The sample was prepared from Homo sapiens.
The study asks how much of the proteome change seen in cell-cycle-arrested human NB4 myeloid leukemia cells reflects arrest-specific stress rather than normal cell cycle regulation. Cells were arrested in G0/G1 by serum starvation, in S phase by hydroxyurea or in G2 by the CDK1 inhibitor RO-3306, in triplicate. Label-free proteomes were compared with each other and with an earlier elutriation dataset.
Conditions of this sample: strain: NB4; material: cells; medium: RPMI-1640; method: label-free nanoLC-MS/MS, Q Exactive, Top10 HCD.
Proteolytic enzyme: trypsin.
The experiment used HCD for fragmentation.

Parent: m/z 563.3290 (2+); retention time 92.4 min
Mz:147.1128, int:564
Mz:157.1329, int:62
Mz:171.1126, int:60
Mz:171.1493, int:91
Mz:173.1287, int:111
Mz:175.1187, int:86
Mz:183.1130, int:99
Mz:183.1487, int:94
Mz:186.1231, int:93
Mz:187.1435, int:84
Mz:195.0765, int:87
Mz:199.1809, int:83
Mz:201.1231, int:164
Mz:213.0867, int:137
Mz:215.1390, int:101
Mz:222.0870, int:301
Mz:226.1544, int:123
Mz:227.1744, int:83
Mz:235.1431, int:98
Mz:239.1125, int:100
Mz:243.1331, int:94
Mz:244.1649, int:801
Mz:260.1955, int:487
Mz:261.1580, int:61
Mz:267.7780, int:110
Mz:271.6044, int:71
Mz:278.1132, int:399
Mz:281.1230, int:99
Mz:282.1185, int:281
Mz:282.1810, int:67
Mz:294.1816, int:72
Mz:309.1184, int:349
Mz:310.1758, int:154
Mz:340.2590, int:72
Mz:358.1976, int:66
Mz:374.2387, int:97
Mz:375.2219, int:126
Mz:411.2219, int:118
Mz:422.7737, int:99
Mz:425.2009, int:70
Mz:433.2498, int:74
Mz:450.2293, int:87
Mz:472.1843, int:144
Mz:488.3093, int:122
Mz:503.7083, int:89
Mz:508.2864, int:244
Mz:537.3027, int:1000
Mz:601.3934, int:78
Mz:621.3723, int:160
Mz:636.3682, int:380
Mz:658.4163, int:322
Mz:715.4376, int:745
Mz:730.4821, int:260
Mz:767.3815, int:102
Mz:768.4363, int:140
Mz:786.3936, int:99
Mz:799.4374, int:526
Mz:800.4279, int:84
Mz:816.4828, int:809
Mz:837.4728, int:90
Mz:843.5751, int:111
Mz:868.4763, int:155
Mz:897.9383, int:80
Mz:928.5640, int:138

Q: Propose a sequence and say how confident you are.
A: (pyro)-QVVTGGIIDLK
Reliability: confident, 99%

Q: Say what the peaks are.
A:
- 147.1128: y1
- 183.1130: a2
- 260.1955: y2
- 282.1810: a3
- 310.1758: b3
- 358.1976: y3-NH3
- 375.2219: y3
- 411.2219: b4
- 450.2293: b5-H2O
- 488.3093: y4
- 601.3934: y5
- 658.4163: y6
- 715.4376: y7
- 816.4828: y8